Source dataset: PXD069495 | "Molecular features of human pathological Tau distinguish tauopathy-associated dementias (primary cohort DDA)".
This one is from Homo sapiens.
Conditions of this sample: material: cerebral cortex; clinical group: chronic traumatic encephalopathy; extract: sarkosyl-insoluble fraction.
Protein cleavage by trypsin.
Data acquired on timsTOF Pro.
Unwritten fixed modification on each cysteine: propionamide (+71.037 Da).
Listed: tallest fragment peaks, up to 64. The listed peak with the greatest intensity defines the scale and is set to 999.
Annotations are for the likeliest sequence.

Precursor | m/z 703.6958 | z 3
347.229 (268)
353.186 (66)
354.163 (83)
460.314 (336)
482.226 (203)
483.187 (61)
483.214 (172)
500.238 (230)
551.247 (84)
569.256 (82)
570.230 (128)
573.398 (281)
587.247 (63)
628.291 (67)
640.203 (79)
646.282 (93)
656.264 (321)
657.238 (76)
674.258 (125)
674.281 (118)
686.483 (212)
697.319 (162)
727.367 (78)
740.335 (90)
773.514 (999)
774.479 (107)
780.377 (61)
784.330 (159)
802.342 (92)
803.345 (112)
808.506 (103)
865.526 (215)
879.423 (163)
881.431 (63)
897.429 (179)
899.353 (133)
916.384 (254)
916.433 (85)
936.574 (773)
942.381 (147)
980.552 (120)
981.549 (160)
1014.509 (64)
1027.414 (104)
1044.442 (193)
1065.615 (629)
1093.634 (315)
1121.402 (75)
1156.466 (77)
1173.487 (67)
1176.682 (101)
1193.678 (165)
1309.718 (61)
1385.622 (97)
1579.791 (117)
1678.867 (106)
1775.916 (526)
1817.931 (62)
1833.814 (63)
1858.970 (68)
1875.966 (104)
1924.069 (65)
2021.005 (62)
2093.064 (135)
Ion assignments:
| m/z | ion |
|---|---|
| 347.23 | y3+ |
| 353.19 | b3-H2O+ |
| 354.16 | b3-NH3+ |
| 460.31 | y4+ |
| 482.23 | b4-H2O+ |
| 483.21 | b4-NH3+ |
| 500.24 | b4+ |
| 573.40 | y5+ |
| 674.28 | b5+ |
| 686.48 | y6+ |
| 773.51 | y7+ |
| 784.33 | b6-H2O+ |
| 802.34 | b6+ |
| 899.35 | b7-NH3+ |
| 916.38 | b7+ |
| 936.57 | y8+ |
| 1027.41 | b8-NH3+ |
| 1044.44 | b8+ |
| 1065.62 | y9+ |
| 1156.47 | b9-NH3+ |
| 1173.49 | b9+ |
| 1193.68 | y10+ |
Suggested sequence: QEIECQNQEYSLLLSIK, 0.99
Formula: C91H149N23O32S
Theoretical neutral mass: 2108.0460 Da
Explained intensity: 53%
Cleavages seen: 11 of 16
Source protein: Keratin, type I cytoskeletal 9 (KRT9, P35527)
Position in protein: 428-444
Species: Homo sapiens
Neutral mass: 2108.066 Da